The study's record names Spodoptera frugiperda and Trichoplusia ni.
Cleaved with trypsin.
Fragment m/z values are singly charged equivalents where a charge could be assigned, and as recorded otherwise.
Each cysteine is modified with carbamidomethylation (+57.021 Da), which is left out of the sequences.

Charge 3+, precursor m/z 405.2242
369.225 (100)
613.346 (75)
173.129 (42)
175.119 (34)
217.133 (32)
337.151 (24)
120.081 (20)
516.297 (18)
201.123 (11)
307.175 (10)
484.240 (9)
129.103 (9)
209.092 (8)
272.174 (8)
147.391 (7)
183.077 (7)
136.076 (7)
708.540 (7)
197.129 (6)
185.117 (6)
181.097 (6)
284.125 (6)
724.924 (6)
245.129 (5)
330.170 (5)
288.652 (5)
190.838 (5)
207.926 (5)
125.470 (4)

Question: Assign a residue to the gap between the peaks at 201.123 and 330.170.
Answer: The separation is 129.047, consistent with glutamate (E) at residue mass 129.043.

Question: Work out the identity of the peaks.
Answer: y3 at 369.225; y5 at 613.346; a2 at 173.129; y1 at 175.119; PF-CO internal at 217.133; imm F at 120.081; y4 at 516.297; b2 at 201.123; y5^2 at 307.175; b5-H2O at 484.240; y2 at 272.174; VP internal at 197.129; y3^2 at 185.117; PF internal at 245.129; b3 at 330.170

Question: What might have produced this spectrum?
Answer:
1) SLEATVPFPPR, 99%

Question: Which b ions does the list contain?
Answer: b2 and b3.

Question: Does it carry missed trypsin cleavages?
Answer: None were missed.

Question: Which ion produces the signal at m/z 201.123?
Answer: m/z 201.123 is identified as b2, representing the first 2 residues (SL), charge 1+.